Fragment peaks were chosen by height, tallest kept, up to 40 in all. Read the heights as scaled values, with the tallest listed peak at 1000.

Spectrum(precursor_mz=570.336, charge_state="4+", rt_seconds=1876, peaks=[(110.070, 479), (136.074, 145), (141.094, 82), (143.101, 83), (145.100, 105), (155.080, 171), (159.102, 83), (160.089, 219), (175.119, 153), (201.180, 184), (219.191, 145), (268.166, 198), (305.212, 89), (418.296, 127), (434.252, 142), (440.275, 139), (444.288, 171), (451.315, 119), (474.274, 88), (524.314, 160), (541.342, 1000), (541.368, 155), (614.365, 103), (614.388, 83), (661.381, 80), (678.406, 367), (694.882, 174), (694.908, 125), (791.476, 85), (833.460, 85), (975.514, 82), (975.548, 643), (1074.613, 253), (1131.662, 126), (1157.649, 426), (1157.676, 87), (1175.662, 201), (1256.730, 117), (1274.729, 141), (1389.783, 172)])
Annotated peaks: 110.070 imm(H), 155.080 internal PG, 175.119 y1+, 268.166 internal PGI, 305.212 whole tag, 444.288 y4+, 524.314 y5-NH3+, 541.342 y5+, 661.381 y6-NH3+, 678.406 y6+, 694.882 b10++, 791.476 y7+, 975.548 b6+, 1074.613 b7+, 1157.649 b8-H2O+, 1175.662 b8+, 1256.730 b9-H2O+, 1274.729 b9+
Rank 1: [iTRAQ8plex]-RLEGTNVTVNVLHPGIVR
P(correct): 99%
Molecular formula: C93[13C]7H172N31[15N]O28
Intensity explained: 65%
Cleavages seen: 10 of 17
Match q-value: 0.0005
Precursor neutral mass: 2277.315 Da
Residues the ladder does not order: R1-N6, G15-V17

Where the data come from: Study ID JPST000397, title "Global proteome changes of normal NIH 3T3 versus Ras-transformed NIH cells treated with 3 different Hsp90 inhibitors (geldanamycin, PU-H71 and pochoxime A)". The sample under study is from Mus musculus. The sample was digested using trypsin. MS used: TripleTOF 5600.